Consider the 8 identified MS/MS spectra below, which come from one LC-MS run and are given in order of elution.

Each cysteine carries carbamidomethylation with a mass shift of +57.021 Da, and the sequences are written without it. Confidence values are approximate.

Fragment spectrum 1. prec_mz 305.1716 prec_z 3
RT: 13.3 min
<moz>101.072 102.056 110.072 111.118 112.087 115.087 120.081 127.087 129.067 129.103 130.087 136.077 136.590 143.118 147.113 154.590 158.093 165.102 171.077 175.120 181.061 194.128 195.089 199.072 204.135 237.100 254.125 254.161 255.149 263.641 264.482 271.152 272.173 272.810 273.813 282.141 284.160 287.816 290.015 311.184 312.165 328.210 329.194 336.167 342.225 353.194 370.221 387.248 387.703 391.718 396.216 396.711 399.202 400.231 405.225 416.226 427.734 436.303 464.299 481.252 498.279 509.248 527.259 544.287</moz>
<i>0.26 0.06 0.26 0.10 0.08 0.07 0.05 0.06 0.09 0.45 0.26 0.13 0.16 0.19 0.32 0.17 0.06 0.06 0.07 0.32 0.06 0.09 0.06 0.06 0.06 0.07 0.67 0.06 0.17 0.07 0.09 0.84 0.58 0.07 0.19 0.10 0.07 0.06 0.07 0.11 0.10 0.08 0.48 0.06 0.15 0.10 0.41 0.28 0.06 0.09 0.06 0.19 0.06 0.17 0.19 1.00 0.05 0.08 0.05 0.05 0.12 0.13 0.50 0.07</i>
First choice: NRVQSGPR
ID confidence: 0.99
Calculated monoisotopic mass: 912.4890 Da; Precursor error: +4.4 ppm; Source protein: Malectin (MLEC, Q14165); Taxon: Homo sapiens
Fragment annotation:
175.120,y1
272.173,y2
136.590,y2++
329.194,y3
165.102,y3++
416.226,y4
544.287,y5
400.231,y7++
271.152,b2
370.221,b3
498.279,b4
158.093,y1-NH3
254.161,y2-H2O
255.149,y2-NH3
311.184,y3-H2O
312.165,y3-NH3
399.202,y4-NH3
527.259,y5-NH3
263.641,y5-H2O++
391.718,y7-NH3++
254.125,b2-NH3
353.194,b3-NH3
481.252,b4-NH3
342.225,a3
101.072,imm Q
112.087,imm R-NH3

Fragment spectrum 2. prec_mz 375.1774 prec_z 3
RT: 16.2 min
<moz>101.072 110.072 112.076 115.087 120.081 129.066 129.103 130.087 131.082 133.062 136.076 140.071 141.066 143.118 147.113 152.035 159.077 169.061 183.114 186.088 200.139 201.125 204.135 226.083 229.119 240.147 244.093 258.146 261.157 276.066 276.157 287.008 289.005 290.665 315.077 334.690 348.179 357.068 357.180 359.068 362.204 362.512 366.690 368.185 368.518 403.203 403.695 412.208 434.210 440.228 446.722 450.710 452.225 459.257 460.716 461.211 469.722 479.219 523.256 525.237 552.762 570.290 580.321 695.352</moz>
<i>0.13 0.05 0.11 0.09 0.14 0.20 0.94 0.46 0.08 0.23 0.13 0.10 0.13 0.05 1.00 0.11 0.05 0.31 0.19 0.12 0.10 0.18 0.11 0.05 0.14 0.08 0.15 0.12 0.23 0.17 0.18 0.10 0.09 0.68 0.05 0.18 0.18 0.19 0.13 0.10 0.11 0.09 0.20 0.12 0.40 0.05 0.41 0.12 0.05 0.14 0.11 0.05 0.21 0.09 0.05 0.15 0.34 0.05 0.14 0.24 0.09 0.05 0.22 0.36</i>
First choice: GQN[Deamidated]QDYRGGK
ID confidence: 0.95
Calculated monoisotopic mass: 1122.5054 Da; Precursor error: +4.4 ppm; Source protein: Nucleolin (NCL, P19338); Taxon: Homo sapiens
Fragment annotation:
147.113,y1
204.135,y2
261.157,y3
131.082,y3++
580.321,y5
290.665,y5++
695.352,y6
348.179,y6++
412.208,y7++
469.722,y8++
186.088,b2
129.103,y1-H2O
130.087,y1-NH3
403.203,y7-H2O++
403.695,y7-NH3++
460.716,y8-H2O++
461.211,y8-NH3++
525.237,y9-NH3++
169.061,b2-NH3
244.093,int. QN[Deamidated]
101.072,imm Q
136.076,imm Y

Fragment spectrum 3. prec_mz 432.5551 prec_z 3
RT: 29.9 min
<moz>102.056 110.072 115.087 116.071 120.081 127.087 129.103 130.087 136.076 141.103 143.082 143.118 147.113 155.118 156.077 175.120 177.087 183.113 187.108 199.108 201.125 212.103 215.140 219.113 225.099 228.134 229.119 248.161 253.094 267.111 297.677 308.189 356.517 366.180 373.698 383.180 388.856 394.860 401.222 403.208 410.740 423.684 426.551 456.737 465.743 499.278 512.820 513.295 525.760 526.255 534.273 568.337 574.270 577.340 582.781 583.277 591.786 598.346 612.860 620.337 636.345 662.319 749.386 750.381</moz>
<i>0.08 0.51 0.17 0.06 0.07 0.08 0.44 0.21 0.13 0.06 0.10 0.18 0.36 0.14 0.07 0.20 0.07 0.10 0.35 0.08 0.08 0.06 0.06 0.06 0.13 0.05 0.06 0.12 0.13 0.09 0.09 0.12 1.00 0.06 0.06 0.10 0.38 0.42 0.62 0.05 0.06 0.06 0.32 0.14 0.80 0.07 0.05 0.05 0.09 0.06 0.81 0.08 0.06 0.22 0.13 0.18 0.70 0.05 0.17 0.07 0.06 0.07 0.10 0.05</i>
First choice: IN[Deamidated]HEGEVNRAR
ID confidence: 0.99
Calculated monoisotopic mass: 1294.6378 Da; Precursor error: +4.4 ppm
Fragment annotation:
175.120,y1
308.189,y5++
401.222,y7++
465.743,y8++
534.273,y9++
356.517,y9+++
591.786,y10++
394.860,y10+++
229.119,b2
366.180,b3
499.278,y4-NH3
598.346,y5-NH3
456.737,y8-H2O++
582.781,y10-H2O++
583.277,y10-NH3++
201.125,a2
426.551,precursor-H2O+++
225.099,int. N[Deamidated]H-CO
253.094,int. N[Deamidated]H
267.111,int. HE
102.056,imm E
110.072,imm H

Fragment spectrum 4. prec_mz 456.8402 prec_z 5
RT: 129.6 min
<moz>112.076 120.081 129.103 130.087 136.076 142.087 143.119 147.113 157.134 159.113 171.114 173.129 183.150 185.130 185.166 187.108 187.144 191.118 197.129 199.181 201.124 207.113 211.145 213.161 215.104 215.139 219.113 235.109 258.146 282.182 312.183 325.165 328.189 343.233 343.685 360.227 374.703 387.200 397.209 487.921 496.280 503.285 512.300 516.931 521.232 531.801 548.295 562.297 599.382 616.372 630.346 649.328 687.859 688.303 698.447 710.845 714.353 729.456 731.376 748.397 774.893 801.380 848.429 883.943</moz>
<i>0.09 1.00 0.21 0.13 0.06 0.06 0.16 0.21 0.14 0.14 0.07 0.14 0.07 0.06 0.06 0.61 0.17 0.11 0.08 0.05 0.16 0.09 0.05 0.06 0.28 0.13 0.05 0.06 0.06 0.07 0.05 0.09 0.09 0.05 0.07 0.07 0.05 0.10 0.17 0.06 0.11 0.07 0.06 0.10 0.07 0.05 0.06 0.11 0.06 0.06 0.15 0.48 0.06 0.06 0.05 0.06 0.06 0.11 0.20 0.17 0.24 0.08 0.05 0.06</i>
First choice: DVLSVAFSSDNRQIVSGSRDK
ID confidence: 0.99
Calculated monoisotopic mass: 2279.1506 Da; Precursor error: +6.1 ppm; Source protein: Small ribosomal subunit protein RACK1 (RACK1, P63244); Taxon: Homo sapiens
Fragment annotation:
147.113,y1
562.297,y5
649.328,y6
325.165,y6++
748.397,y7
374.703,y7++
630.346,y11++
687.859,y12++
731.376,y13++
487.921,y13+++
774.893,y14++
516.931,y14+++
848.429,y15++
883.943,y16++
215.104,b2
328.189,b3
129.103,y1-H2O
130.087,y1-NH3
397.209,b4-H2O
496.280,b5-H2O
187.108,a2
143.119,int. VA-CO
171.114,int. VA
173.129,int. LS-CO
185.166,int. VL-CO
191.118,int. AF-CO
201.124,int. LS
207.113,int. FS-CO
213.161,int. VL
219.113,int. AF
235.109,int. FS
258.146,int. SVA
512.300,int. NRQI
120.081,imm F

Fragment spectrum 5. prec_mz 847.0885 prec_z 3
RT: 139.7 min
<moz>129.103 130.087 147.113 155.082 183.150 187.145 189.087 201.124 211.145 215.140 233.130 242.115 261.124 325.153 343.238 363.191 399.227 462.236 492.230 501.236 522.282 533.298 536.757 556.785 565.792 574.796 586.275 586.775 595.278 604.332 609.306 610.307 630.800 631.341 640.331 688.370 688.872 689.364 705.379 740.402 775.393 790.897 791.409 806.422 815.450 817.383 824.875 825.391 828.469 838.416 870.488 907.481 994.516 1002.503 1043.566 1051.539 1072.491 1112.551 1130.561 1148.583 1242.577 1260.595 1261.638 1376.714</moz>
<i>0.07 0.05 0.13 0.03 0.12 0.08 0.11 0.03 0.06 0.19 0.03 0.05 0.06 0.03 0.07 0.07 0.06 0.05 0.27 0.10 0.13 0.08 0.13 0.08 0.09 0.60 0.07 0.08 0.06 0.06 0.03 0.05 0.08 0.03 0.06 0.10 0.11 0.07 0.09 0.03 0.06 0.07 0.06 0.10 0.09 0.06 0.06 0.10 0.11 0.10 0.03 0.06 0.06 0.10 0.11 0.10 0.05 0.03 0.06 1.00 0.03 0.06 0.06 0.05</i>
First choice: TSPITSASMETTALPGSTTTAGLSEK
ID confidence: 0.99
Calculated monoisotopic mass: 2538.2371 Da; Precursor error: +2.6 ppm; Source protein: Mucin-12 (MUC12, Q9UKN1); Taxon: Homo sapiens
Fragment annotation:
147.113,y1
363.191,y3
533.298,y5
604.332,y6
705.379,y7
806.422,y8
907.481,y9
994.516,y10
1051.539,y11
1148.583,y12
574.796,y12++
1261.638,y13
631.341,y13++
189.087,b2
399.227,b4
129.103,y1-H2O
130.087,y1-NH3
1130.561,y12-H2O
565.792,y12-H2O++
640.331,b7-H2O
1260.595,b13-H2O
155.082,int. PG
183.150,int. PI-CO
187.145,int. IT-CO
201.124,int. LS
211.145,int. PI
215.140,int. IT
242.115,int. PGS

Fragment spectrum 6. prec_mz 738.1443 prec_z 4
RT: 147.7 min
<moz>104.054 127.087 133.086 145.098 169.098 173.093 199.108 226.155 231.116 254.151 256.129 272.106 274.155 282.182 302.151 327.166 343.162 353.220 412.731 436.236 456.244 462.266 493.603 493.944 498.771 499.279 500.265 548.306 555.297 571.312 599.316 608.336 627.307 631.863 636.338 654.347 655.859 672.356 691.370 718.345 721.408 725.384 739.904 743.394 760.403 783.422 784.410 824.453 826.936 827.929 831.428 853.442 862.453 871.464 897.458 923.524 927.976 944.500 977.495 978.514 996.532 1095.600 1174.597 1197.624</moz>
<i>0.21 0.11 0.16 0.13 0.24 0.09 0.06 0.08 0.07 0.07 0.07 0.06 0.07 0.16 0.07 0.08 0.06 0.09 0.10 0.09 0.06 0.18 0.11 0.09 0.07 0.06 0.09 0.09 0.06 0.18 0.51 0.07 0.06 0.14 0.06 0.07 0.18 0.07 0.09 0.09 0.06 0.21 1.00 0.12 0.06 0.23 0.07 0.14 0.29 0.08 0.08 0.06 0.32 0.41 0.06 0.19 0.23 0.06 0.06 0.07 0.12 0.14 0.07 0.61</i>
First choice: TAPTSTIAPGVVMASSPALPTQPAEEAARK
ID confidence: 0.99
Calculated monoisotopic mass: 2948.5277 Da; Precursor error: +6.9 ppm; Source protein: Cyclic AMP-responsive element-binding protein 1 (CREB1, P16220); Taxon: Homo sapiens
Fragment annotation:
871.464,y8
436.236,y8++
500.265,y9++
1197.624,y11
599.316,y11++
655.859,y12++
691.370,y13++
739.904,y14++
493.603,y14+++
783.422,y15++
826.936,y16++
862.453,y17++
927.976,y18++
977.495,y19++
173.093,b2
672.356,b7
743.394,b8
897.458,b10
996.532,b11
1095.600,b12
853.442,y8-H2O
654.347,b7-H2O
725.384,b8-H2O
978.514,b11-H2O
145.098,a2
169.098,int. AP
199.108,int. PT
231.116,int. VM
254.151,int. PGV
256.129,int. SPA
282.182,int. IAP
302.151,int. VMA
327.166,int. PTQ
343.162,int. ASSP
353.220,int. PGVV
555.297,int. PGVVMA
571.312,int. PTSTIA
608.336,int. PALPTQ
104.054,imm M

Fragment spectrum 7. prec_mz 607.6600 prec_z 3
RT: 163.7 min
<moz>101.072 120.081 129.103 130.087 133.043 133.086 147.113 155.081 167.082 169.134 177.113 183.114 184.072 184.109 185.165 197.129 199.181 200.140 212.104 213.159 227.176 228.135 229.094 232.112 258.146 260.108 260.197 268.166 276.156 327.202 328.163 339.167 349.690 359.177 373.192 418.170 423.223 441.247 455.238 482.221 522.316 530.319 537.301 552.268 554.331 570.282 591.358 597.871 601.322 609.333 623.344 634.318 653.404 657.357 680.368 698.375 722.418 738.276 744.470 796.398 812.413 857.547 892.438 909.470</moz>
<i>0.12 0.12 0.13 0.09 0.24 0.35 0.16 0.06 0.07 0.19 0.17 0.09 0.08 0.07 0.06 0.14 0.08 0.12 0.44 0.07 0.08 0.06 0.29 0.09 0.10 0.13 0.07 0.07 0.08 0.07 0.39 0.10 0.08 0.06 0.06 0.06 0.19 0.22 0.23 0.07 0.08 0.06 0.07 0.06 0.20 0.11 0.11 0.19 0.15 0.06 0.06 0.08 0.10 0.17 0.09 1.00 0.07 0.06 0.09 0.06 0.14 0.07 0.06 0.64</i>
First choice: NNVLIVCVPNPPIDEK
ID confidence: 0.99
Calculated monoisotopic mass: 1819.9502 Da; Precursor error: +4.4 ppm; Source protein: Nuclear pore complex protein Nup50 (NUP50, Q9UKX7); Taxon: Homo sapiens
Fragment annotation:
147.113,y1
276.156,y2
601.322,y5
698.375,y6
349.690,y6++
812.413,y7
909.470,y8
455.238,y8++
634.318,y11++
229.094,b2
328.163,b3
441.247,b4
554.331,b5
653.404,b6
129.103,y1-H2O
130.087,y1-NH3
258.146,y2-H2O
680.368,y6-H2O
892.438,y8-NH3
537.301,b5-NH3
796.398,b7-NH3
169.134,int. VP-CO
184.109,int. PN-CO
185.165,int. VL-CO
197.129,int. VP
199.181,int. LI-CO
212.104,int. PN
213.159,int. VL
227.176,int. LI
232.112,int. VC-CO
260.108,int. VC
327.202,int. NVL
359.177,int. VCV
373.192,int. IVC
423.223,int. PPID
552.268,int. PPIDE
133.043,imm C(cam)

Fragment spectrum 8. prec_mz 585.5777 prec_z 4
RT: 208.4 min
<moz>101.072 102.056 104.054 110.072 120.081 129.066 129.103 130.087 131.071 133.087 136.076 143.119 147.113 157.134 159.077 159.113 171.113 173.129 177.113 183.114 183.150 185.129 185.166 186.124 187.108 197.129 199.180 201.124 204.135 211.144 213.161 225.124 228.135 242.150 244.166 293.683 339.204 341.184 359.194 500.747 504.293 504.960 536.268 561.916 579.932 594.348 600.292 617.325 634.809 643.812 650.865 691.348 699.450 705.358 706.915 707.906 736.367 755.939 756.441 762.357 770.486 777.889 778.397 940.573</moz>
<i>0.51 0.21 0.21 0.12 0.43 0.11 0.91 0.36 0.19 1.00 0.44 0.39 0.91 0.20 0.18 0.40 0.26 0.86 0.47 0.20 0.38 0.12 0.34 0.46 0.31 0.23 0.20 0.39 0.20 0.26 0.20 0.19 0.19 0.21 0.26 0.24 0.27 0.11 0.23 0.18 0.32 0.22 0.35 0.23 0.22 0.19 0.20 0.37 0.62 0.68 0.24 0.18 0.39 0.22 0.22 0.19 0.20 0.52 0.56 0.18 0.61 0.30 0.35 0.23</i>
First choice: IQRMPSESAAQSLAVALPLQTK
ID confidence: 0.90
Calculated monoisotopic mass: 2338.2679 Da; Precursor error: +5.9 ppm; Source protein: Pleiotropic regulator 1 (PLRG1, O43660); Taxon: Homo sapiens
Fragment annotation:
147.113,y1
293.683,y5++
699.450,y6
770.486,y7
940.573,y9
242.150,b2
500.747,b9++
536.268,b10++
600.292,b11++
643.812,b12++
129.103,y1-H2O
130.087,y1-NH3
359.194,y3-NH3
225.124,b2-NH3
634.809,b12-H2O++
691.348,b13-H2O++
339.204,int. PLQ
101.072,imm Q
102.056,imm E
104.054,imm M

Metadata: The biological material was derived from Homo sapiens. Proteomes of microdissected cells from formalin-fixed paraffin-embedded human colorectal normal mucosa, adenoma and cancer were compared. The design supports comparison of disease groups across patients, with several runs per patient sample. Proteins were digested with trypsin. For these spectra the fragmentation method was HCD.